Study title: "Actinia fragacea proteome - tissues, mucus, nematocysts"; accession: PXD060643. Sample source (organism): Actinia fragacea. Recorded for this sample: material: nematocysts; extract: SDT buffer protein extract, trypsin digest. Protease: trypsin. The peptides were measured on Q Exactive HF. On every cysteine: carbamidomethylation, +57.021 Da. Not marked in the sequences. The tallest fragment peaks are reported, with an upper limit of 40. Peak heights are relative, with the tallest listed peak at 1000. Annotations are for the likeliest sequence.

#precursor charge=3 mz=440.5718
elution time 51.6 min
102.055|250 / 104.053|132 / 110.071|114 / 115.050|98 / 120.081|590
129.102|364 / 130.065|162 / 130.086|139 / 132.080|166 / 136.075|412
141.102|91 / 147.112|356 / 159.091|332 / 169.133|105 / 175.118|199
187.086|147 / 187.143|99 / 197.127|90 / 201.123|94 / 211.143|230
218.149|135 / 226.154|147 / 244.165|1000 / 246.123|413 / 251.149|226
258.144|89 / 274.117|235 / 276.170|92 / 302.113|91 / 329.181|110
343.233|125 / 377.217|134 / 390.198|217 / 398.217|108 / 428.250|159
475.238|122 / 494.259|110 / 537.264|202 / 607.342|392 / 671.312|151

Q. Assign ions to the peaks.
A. 147.112 is y1 +K, 244.165 is y2 +P, 343.233 is y3 +V, 276.170 is b2 +KF, 377.217 is b3 +T, 129.102 is y1-H2O, 130.086 is y1-NH3, 226.154 is y2-H2O, 102.055 is immonium E, 120.081 is immonium F, 159.091 is immonium W

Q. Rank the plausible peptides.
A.
- KFTLGEDWVPK (high, 99%)

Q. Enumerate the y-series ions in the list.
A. y1, y2 and y3.

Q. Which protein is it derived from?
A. Ubiquitin carboxyl-terminal hydrolase (LOC116289244, A0A6P8HA04, Actinia tenebrosa), residues 490 to 500.

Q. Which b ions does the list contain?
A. b2 and b3.